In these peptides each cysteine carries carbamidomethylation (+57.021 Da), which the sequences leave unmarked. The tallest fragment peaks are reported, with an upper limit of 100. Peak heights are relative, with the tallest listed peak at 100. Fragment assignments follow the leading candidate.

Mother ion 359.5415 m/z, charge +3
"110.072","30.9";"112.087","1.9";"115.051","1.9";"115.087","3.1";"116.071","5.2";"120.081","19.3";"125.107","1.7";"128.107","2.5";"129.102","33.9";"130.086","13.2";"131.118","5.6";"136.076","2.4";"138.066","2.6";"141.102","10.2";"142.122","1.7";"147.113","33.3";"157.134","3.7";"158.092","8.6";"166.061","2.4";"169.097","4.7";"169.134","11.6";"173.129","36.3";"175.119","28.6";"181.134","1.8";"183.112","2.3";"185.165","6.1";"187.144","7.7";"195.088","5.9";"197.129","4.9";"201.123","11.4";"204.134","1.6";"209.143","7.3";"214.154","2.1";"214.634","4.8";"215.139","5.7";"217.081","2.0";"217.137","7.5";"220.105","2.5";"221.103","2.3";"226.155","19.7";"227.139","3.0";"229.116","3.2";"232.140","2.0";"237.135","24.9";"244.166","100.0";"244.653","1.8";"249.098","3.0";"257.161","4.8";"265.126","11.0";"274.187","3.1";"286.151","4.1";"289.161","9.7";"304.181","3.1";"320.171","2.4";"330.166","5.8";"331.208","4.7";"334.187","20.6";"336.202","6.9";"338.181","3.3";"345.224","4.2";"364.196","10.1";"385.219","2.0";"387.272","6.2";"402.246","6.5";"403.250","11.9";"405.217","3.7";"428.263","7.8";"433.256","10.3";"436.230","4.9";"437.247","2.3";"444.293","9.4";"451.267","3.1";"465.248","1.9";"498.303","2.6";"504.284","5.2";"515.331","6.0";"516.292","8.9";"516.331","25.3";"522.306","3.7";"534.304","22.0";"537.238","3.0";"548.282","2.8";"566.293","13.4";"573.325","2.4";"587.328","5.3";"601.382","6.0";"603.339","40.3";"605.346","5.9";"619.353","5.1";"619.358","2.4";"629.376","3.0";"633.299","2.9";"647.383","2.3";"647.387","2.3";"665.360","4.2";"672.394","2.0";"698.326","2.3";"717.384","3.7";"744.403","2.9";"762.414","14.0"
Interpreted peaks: 147.113 y1 +K | 244.166 y2 +P | 573.325 y5 +TLD | 672.394 y6 +V | 169.097 b2 +AP | 605.346 b6 | 129.102 y1-H2O | 130.086 y1-NH3 | 226.155 y2-H2O | 227.139 y2-NH3 | 587.328 b6-H2O | 141.102 a2 | 320.171 internal-HVT-H2O | 330.166 internal-TLD | 334.187 internal-PVH | 336.202 internal-VHV | 338.181 internal-HVT | 433.256 internal-PVHV | 451.267 internal-HVTL | 534.304 internal-PVHVT | 647.387 internal-PVHVTL | 110.072 imm H
Putative peptide: APVHVTLDPK
Certainty: 99%
Modifications: none
Chemical formula: C49H81N13O14
Share of listed intensity explained: 40%
Backbone bonds with an ion: 6 of 9
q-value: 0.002
Neutral mass: 1075.603 Da
Order not fixed by the main ion series: A1-P2, V3-H4, L7-D8

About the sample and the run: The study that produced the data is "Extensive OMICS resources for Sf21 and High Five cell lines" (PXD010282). Organisms in this study: Spodoptera frugiperda and Trichoplusia ni. The sample: strain: Sf21; material: cells; extract: tryptic peptides, high pH reversed-phase prefractionated; method: MaxQuant Andromeda peak list, HCD FTMS. Proteins were digested with trypsin. Peaks come from MaxQuant's processed lists, in which most multiply charged fragments are given as 1+.